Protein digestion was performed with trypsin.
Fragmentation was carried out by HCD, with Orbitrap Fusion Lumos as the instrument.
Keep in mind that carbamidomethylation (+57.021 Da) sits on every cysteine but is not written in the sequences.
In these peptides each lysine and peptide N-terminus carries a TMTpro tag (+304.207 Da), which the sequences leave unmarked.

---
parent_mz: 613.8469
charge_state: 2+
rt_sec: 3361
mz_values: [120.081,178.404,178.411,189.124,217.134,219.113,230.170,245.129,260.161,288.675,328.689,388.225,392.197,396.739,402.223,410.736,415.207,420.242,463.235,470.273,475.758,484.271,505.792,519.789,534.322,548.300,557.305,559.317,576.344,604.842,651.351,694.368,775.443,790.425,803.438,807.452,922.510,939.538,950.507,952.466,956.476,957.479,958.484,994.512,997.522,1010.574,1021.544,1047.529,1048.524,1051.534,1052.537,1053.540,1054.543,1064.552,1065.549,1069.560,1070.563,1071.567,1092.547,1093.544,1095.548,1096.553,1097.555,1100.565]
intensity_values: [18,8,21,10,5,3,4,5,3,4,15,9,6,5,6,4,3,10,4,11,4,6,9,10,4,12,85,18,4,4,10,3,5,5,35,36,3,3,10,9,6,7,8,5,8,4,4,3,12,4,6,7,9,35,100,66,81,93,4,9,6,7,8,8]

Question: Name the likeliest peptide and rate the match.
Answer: DRPFFAGL
ID confidence: very high, 98%
Other possibilities: none

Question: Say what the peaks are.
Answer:
120.081,imm(F)
189.124,y2
260.161,y3
392.197,internal PFF
402.223,b4-NH3++
410.736,b4++
420.242,b1
463.235,internal PFFA
475.758,b5-NH3++
484.271,b5++
519.789,b6++
548.300,b7++
559.317,b2-NH3
576.344,b2
604.842,precursor-H2O++
651.351,y6
790.425,y7-NH3
803.438,b4-NH3
807.452,y7
950.507,b5-NH3
1021.544,b6-NH3